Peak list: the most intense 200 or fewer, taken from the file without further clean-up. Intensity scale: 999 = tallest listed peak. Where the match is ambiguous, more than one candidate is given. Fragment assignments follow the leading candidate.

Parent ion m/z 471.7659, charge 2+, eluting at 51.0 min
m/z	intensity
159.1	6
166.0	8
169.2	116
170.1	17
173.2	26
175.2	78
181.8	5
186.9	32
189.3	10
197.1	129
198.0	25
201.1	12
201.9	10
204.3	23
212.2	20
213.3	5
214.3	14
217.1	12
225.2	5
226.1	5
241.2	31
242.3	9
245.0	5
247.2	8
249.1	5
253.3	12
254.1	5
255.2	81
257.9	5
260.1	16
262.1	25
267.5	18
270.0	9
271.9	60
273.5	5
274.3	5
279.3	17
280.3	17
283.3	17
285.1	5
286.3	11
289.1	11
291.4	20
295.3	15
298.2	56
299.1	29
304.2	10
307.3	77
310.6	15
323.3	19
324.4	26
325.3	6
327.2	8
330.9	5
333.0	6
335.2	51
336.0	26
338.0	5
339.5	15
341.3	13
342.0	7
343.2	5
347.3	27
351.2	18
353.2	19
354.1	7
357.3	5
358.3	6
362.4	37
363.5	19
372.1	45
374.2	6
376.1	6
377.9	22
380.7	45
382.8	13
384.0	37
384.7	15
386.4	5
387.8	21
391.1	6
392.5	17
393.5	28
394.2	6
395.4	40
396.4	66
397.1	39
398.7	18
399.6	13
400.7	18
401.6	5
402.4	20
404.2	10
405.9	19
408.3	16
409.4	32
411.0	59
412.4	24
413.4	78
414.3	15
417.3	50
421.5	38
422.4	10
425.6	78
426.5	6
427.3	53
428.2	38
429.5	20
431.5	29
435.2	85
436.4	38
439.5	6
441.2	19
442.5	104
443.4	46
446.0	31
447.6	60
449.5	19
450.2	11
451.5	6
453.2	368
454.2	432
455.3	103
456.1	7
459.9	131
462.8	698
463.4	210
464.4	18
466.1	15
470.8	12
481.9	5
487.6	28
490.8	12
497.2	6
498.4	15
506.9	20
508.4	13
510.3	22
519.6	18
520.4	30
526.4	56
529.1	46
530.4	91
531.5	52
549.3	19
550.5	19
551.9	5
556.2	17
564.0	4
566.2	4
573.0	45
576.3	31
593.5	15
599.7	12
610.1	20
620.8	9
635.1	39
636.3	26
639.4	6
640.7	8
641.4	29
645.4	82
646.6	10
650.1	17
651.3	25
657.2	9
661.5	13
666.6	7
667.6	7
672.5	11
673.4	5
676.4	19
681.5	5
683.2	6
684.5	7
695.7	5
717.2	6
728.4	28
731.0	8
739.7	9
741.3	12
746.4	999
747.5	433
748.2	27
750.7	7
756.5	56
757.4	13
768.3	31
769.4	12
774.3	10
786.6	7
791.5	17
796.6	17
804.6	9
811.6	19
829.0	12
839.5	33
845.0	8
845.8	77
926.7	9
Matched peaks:
175.2 → y1
417.3 → y3
530.4 → y4
645.4 → y5
746.4 → y6
197.1 → b2
298.2 → b3
526.4 → b5
169.2 → a2
462.8 → precursor-H2O++
646.6 → y5 iso1
747.5 → y6 iso1
ID: PVTDLLER 0.95
Error: -1.0 ppm
Neutral mass: 941.517 Da
Order taken from the database: P1-V2, L6-E7

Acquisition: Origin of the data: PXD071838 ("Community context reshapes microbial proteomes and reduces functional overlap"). Digestion enzyme: trypsin. Fragmentation = CID. Fragment masses are of low resolution, good to about 0.5 m/z.